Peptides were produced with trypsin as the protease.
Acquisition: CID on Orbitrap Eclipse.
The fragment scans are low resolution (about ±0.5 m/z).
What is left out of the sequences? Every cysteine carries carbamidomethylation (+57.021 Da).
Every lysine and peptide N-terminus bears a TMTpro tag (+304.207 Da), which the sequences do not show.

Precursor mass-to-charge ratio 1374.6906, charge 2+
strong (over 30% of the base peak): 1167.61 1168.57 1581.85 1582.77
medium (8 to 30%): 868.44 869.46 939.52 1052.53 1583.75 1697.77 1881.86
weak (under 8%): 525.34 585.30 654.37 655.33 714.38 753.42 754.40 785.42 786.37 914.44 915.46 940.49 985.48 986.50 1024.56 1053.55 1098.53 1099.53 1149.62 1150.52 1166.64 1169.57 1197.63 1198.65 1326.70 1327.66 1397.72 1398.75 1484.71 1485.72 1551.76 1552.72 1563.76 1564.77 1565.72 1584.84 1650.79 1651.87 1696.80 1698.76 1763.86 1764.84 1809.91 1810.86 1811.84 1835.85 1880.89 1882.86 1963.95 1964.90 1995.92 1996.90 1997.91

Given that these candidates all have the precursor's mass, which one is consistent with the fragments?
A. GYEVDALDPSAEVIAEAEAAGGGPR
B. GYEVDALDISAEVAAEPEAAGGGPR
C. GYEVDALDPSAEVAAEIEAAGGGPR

Answer: A
In terms of matched b and y ions, the counts are 26 for A, 16 for B and 22 for C.

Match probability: 99%
Labelled peaks:
1167.61,b8
1581.85,y17
1168.57,b8 iso1
868.44,b5
1052.53,b7
869.46,b5 iso1
939.52,b6
1696.80,y18
1880.89,y20
1053.55,b7 iso1
985.48,y11
654.37,b3
753.42,b4
986.50,y11 iso1
940.49,b6 iso1
1098.53,y12
785.42,y9
1099.53,y12 iso1
1564.77,y17-NH3
1197.63,y13
1995.92,y21
914.44,y10
585.30,y7
1763.86,b14
1650.79,b13
754.40,b4 iso1
655.33,b3 iso1
1551.76,b12
525.34,b2
786.37,y9 iso1
1149.62,b8-H2O
915.46,y10 iso1
1150.52,b8-H2O iso1
1563.76,y17-H2O
714.38,y8
1963.95,b16
1565.72,y17-NH3 iso1